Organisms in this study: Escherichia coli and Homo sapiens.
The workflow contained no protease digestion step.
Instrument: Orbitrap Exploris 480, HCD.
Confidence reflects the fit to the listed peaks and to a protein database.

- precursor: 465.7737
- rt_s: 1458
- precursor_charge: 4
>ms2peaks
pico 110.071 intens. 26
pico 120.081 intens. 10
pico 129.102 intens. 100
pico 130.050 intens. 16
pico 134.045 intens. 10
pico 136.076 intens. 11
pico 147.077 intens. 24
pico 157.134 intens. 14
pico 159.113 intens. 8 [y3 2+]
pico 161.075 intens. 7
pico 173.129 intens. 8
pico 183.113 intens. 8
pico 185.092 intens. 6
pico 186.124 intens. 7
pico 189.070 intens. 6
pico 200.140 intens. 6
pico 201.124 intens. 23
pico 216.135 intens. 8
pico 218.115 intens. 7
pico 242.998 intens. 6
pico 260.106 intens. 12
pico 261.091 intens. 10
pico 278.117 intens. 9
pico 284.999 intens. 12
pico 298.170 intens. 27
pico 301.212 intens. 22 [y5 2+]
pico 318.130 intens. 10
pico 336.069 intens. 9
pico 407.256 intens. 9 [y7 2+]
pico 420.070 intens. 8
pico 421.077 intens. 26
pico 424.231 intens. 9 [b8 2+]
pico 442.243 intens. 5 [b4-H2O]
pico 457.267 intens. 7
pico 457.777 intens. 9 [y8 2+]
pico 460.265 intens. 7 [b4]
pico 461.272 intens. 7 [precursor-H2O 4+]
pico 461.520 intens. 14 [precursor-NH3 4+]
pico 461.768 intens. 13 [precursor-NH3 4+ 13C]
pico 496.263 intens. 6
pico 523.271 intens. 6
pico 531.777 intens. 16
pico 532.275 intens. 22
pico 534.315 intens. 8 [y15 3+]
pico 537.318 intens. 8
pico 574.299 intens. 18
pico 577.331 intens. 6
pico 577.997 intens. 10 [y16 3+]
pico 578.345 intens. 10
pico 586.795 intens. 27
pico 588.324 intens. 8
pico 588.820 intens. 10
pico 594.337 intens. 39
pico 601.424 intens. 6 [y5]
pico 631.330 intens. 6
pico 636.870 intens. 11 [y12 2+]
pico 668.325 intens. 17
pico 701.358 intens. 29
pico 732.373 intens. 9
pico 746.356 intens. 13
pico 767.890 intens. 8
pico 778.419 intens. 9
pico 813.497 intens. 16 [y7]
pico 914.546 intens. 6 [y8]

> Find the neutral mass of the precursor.
1859.066 Da = 4 × (m/z − 1.00728).

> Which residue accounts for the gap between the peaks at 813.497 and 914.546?
Gap: 101.049 | Match: threonine (T) | Residue mass: 101.048

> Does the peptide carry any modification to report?
No reportable modification.

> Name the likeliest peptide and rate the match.
KMSLKGTTVTPDKRKGL - very high, 99%